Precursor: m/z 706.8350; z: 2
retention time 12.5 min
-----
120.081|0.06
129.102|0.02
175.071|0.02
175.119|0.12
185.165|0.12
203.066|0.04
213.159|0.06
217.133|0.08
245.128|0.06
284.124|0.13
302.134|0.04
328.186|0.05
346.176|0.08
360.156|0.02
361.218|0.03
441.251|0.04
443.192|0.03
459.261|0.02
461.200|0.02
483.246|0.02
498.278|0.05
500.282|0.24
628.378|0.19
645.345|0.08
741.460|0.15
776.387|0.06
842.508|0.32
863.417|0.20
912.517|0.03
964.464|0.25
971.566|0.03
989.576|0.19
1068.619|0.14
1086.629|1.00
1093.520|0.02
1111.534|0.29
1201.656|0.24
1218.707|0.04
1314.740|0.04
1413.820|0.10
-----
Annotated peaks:
120.081 → F immonium
175.071 → a2
175.119 → y1
203.066 → b2
284.124 → b3-H2O
302.134 → b3
361.218 → y3
498.278 → y4
645.345 → y5
776.387 → y6
863.417 → y7
964.464 → y8
1093.520 → y9-H2O
1111.534 → y9
Best candidate: DSVFTSMFHSVR
Match confidence: 99%
Modified residues: none | Molecular formula: C62H93N17O19S | Theoretical neutral mass: 1411.6554 Da | Mass error: +0.0 ppm | Cleavages seen: 9 of 11 | Residues the ladder does not order: D1-S2, S10-V11

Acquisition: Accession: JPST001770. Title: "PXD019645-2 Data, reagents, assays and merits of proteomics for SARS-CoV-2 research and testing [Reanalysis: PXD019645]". Proteolysis was carried out with trypsin. Source instrument: Orbitrap Fusion Lumos.